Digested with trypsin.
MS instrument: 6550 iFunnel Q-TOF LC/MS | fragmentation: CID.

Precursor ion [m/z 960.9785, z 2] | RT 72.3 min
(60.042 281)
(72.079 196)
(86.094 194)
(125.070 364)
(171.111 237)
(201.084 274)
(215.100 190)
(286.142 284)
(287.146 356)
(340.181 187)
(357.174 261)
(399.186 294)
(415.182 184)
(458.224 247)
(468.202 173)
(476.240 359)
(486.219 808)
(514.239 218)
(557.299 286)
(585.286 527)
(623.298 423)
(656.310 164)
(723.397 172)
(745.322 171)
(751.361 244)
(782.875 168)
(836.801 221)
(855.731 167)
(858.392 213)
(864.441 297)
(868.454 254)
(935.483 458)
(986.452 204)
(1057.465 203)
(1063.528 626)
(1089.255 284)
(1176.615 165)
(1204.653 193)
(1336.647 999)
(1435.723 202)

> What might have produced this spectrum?
ADVAEVC[Carbamidomethyl]IQALQFEEAK
Conf.: almost certain

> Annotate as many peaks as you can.
72.08 is Imm-V, 86.09 is Imm-L/I, 171.11 is VA internal, 201.08 is AE internal, 215.10 is DV internal, 286.14 is b3, 357.17 is b4, 415.18 is DVAE internal, 458.22 is y4-18, 468.20 is b5-18, 476.24 is y4, 486.22 is b5, 585.29 is b6, 623.30 is y5, 745.32 is b7, 751.36 is y6, 782.88 is y13^2, 858.39 is b8, 864.44 is y7, 935.48 is y8, 986.45 is b9, 1063.53 is y9, 1176.62 is y10, 1336.65 is y11, 1435.72 is y12

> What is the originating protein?
NAD(P)-binding domain-containing protein (L484_021269, W9SIH0, Morus notabilis), residues 276 to 292.

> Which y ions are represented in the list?
y4, y5, y6, y7, y8, y9, y10, y11, y12 and y13.